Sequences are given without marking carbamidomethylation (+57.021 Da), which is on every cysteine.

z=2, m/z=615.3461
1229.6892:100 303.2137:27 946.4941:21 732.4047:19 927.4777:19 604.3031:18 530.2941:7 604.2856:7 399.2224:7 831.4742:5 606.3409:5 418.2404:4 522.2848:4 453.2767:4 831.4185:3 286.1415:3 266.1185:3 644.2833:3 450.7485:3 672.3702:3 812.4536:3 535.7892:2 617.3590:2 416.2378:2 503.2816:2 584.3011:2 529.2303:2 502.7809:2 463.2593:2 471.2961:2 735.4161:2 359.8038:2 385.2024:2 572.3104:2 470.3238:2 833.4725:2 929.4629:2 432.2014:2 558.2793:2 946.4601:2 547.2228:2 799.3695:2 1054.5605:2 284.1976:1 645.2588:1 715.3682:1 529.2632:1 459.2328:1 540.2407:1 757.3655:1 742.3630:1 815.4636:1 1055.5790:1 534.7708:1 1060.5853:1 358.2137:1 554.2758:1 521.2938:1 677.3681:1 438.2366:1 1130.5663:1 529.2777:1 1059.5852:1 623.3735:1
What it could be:
* GIIDVKGEDKR: 0.99
Monoisotopic mass: 1228.6776 Da | Error: +0.1 ppm | Explained intensity: 74% | Organism: Caulobacter vibrioides | Measured neutral mass: 1228.678 Da | Residues the ladder does not order: G1-I2, G7-E8
Matched peaks:
precursor	1229.6892
y2	303.2137
y8	946.4941
y6	732.4047
b9	927.4777
y5	604.3031
y9^2+	530.2941
b4	399.2224
y7	831.4742
precursor-18^2+	606.3409
y3	418.2404
b8	812.4536
y7^2+	416.2378
y8-17	929.4629
b3	284.1976
y6-17	715.3682
b10	1055.5790
y9 13C	1060.5853
y9-18^2+	521.2938
y4-18	529.2777
y9	1059.5852

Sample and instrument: Organism: Caulobacter vibrioides NA1000. Sample details: strain: NA1000; medium: PYE. The proteins were cleaved with trypsin. Note that the instrument was timsTOF Pro.